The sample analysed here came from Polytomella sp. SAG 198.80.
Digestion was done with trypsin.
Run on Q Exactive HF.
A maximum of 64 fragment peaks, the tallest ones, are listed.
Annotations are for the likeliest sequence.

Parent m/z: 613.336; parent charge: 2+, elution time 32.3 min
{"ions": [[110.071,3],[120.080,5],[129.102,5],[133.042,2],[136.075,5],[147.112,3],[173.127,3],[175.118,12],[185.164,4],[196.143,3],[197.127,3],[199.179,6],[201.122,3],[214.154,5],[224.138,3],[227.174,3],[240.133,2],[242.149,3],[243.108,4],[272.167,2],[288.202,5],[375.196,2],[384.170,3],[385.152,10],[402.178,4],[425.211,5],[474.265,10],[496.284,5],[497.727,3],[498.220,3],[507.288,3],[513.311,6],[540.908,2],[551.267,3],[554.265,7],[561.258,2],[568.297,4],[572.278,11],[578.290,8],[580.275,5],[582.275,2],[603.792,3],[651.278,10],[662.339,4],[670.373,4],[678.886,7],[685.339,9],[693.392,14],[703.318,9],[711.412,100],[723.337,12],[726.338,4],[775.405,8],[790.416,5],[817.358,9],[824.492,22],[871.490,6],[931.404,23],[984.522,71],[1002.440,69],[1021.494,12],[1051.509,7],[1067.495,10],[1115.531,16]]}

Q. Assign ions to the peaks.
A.
ion	m/z
y1	175.12
y2	288.20
y4	513.31
y6	711.41
y7	824.49
y8	984.52
b2	242.15
b3	402.18
y4-NH3	496.28
b2-H2O	224.14
b3-H2O	384.17
b3-NH3	385.15
a2	214.15
imm. C(cam)	133.04

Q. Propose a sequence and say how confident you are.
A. QLC(+57.02)LPTPQLR (confidence 0.99)

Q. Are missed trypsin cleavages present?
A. No, none.

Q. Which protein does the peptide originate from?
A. Nucleoside phosphorylase domain-containing protein (PPAR00522_LOCUS1252, A0A7S0Y7R1, Polytomella parva), residues 138 to 147.

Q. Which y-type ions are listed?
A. y1, y2, y4, y6, y7 and y8.

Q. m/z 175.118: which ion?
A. The annotation at m/z 175.118 is y1, which stands for the last residue (R), charge 1+.